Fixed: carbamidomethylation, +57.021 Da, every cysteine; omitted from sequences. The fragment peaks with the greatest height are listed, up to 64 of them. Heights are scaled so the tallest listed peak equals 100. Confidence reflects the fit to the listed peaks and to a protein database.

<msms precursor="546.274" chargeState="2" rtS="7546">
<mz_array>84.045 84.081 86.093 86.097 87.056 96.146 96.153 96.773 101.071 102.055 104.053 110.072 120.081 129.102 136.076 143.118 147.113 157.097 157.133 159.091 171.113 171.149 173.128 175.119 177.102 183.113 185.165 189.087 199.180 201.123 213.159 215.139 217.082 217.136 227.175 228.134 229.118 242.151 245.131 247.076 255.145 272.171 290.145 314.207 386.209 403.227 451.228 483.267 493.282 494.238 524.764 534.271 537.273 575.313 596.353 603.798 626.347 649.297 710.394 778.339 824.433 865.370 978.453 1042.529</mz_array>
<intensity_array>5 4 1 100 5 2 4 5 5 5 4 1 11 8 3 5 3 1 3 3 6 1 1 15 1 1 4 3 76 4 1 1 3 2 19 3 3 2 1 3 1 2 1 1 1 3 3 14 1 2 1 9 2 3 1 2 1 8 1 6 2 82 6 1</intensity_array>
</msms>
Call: LISEDMLDR (99%)
Modifications: none | Molecular formula: C45H78N12O17S | Precursor neutral mass: 1090.533 Da | Residues whose order the peaks leave open: none
Ions assigned: 86.097 [imm(L/I)], 865.370 [y7], 199.180 [a2], 227.175 [b2], 175.119 [y1], 534.271 [y4], 649.297 [y5], 978.453 [y8], 778.339 [y6], 84.045 [imm(E-18)], 102.055 [imm(E)], 104.053 [imm(M)], 201.123 [int(IS)], 229.118 [int(LD)], 217.082 [int(SE)], 189.087 [int(SE-28)], 403.227 [y3], 247.076 [int(DM)], 217.136 [int(ML-28)], 245.131 [int(ML)], 314.207 [b3], 183.113 [int(IS-18)], 173.128 [int(IS-28)], 290.145 [y2]

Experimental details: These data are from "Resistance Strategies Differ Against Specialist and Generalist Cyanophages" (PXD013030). Sample conditions: organism: Synechococcus; treatment: cyanophage infection. For digestion, trypsin was used. Data were collected with HCD fragmentation on Q Exactive.